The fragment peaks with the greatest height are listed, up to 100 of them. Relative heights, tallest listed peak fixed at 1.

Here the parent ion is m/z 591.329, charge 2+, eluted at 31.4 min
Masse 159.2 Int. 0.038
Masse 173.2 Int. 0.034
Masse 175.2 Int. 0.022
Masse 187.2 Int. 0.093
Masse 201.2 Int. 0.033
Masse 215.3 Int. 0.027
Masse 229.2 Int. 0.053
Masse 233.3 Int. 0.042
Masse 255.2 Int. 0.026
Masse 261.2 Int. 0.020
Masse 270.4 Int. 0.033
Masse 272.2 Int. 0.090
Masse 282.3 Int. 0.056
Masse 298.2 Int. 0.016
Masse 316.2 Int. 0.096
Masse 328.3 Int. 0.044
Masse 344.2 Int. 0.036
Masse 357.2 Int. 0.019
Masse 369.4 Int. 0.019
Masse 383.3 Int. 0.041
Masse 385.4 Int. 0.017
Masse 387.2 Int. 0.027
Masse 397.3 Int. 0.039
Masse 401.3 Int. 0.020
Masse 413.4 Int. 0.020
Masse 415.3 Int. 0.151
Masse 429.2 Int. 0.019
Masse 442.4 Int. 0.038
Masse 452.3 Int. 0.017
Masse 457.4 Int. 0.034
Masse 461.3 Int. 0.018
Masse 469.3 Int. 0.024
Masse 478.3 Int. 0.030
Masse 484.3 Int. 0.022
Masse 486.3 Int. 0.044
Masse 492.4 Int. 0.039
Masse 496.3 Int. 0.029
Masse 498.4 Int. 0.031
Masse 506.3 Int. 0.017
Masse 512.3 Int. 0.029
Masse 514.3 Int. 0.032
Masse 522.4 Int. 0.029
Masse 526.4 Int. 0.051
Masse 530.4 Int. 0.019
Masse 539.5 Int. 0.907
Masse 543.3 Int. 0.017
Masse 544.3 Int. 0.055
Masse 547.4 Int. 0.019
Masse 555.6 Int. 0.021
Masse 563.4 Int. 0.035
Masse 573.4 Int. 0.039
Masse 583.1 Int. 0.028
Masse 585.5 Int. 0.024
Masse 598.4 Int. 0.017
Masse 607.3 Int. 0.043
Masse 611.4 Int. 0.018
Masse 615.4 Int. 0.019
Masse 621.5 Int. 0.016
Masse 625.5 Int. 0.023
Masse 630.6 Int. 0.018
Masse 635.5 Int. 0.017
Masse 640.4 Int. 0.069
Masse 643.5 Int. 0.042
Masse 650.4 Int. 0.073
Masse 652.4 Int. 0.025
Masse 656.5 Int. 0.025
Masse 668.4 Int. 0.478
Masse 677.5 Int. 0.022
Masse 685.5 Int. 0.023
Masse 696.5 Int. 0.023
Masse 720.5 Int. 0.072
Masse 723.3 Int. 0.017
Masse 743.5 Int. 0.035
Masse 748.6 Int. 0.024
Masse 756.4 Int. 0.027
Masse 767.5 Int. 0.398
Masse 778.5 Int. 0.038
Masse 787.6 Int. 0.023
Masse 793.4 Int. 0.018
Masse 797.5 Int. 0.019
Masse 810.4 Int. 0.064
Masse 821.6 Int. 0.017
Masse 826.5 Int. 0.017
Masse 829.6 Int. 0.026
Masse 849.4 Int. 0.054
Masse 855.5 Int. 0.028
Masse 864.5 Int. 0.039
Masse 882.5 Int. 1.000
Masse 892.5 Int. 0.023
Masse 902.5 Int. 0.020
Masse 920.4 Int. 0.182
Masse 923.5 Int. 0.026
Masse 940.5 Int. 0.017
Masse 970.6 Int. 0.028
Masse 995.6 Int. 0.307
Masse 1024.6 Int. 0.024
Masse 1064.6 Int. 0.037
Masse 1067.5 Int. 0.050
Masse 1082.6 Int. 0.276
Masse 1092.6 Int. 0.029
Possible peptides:
* VSIDVEPGIPR: near certain
Calculated monoisotopic mass: 1180.6452 Da; Backbone bonds with an ion: 9 of 10
Fragment ions: 882.5 y8 | 539.5 y5 | 668.4 y6 | 767.5 y7 | 995.6 y9 | 1082.6 y10 | 415.3 b4 | 187.2 b2 | 272.2 y2 or a3 | 650.4 y6-H2O | 282.3 b3-H2O | 486.3 a5 | 643.5 b6 | 864.5 y8-H2O | 397.3 b4-H2O | 159.2 a2 | 442.4 y4 | 1064.6 y10-H2O | 514.3 b5 | 496.3 b5-H2O | 522.4 y5-NH3 | 387.2 a4 | 255.2 y2-NH3 | 892.5 b9-H2O | 625.5 b6-H2O | 175.2 y1 | 797.5 b8 | 385.4 y3

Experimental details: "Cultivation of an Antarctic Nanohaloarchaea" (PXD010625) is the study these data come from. Experimental condition: run type: fraction series; organism: Candidatus Nanohaloarchaeum antarcticus with Halorubrum lacusprofundi (enrichment co-culture); material: cells (whole cell protein extract); extract: SDS-PAGE gel slice, in-gel trypsin digest; fraction: gel slice below 52 kDa. Digestion: trypsin. Measurements were performed with Orbitrap Fusion Lumos as the instrument. Fragment m/z values are accurate only to about 0.5.